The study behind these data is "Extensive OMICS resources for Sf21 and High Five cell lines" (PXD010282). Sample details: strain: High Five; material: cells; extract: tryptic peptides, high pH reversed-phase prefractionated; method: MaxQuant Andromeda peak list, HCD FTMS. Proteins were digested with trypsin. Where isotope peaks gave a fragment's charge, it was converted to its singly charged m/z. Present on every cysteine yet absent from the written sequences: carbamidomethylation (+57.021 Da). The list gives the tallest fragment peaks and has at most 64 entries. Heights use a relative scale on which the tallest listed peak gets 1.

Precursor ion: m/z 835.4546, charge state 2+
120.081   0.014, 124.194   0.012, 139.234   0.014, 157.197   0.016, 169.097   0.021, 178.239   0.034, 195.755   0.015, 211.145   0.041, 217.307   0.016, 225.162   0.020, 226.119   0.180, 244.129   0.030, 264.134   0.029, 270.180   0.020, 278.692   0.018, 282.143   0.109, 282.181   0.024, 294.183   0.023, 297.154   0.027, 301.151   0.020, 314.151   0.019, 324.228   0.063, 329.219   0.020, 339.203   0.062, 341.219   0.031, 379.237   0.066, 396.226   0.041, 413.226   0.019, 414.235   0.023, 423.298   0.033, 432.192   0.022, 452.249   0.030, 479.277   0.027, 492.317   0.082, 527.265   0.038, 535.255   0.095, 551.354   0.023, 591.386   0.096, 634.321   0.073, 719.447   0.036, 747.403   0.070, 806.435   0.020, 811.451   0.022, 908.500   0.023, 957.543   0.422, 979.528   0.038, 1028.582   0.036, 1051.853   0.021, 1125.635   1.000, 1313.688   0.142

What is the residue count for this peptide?
Peptide length = 16 residues.

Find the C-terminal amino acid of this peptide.
Residue: lysine (K).

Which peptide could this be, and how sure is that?
GSVLGMPAPLLVQMEK
Probability correct: 0.99

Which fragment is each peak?
- 1125.64: y10
- 957.54: y8
- 226.12: b3-H2O
- 1313.69: y12
- 591.39: PAPLLV internal
- 535.26: y4
- 492.32: PAPLL internal
- 634.32: y5
- 747.40: y6
- 379.24: PAPL internal
- 324.23: PLL internal
- 339.20: b4-H2O
- 211.15: PL internal
- 396.23: b5-H2O
- 527.27: b6-H2O
- 1028.58: y9
- 423.30: PLLV internal
- 341.22: LVQ internal
- 244.13: b3
- 479.28: y8++
- 282.18: APL internal
- 414.24: b5
- 551.35: PLLVQ internal
- 169.10: PA internal
- 270.18: VLG internal

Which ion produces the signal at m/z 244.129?
Peak m/z 244.129 -> b3: the first 3 residues (GSV), charge 1+.

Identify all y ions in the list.
y4, y5, y6, y8, y9, y10 and y12.

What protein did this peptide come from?
GAS2-like protein pickled eggs (LOC113494588, A0A7E5VKK4, Trichoplusia ni), residues 158 to 173.